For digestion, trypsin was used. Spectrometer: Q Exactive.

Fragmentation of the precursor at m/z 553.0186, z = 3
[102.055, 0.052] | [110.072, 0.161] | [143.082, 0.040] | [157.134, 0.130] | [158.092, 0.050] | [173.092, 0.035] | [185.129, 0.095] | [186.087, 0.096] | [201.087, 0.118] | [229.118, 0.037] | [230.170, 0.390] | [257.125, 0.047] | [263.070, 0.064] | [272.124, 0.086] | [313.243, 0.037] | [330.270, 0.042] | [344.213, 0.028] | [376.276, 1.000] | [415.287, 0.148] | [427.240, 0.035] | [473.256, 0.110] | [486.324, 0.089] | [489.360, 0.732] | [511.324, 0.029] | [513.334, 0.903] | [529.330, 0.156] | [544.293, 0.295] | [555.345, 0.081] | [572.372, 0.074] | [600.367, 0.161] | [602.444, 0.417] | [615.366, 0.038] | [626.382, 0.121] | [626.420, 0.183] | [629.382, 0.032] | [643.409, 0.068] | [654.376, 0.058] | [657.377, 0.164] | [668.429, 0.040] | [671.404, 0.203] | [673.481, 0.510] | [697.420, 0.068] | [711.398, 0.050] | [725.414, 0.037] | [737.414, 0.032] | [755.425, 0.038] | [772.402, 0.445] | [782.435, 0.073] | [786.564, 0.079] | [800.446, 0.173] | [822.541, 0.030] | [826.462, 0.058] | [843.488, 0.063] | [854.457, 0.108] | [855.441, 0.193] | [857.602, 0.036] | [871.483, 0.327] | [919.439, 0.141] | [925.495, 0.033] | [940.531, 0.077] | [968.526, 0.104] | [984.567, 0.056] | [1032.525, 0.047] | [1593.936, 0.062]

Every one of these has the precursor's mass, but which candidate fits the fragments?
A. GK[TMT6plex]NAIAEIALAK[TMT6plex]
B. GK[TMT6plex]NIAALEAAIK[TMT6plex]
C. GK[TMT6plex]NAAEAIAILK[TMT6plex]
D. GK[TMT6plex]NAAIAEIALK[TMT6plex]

C (GK[TMT6plex]NAAEAIAILK[TMT6plex]).

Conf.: 99%
Annotation:
- y1+, 376.276
- y2+, 489.360
- y3+, 602.444
- y4+, 673.481
- y5+, 786.564
- y6+, 857.602
- b2+, 415.287
- b3+, 529.330
- b4+, 600.367
- b5+, 671.404
- b6+, 800.446
- b7+, 871.483
- b8+, 984.567
- b3-H2O+, 511.324
- b5-NH3+, 654.376
- b6-H2O+, 782.435
- b7-NH3+, 854.457
- b7-H2O++, 427.240
- a4+, 572.372
- a5+, 643.409
- a7+, 843.488
- int(AA), 143.082
- int(AI-CO), 157.134
- int(NA-CO), 158.092
- int(AE-CO), 173.092
- int(AI), 185.129
- int(NA), 186.087
- int(AE), 201.087
- int(NAA), 257.125
- int(AAE), 272.124
- imm(E), 102.055
- whole tag, 230.170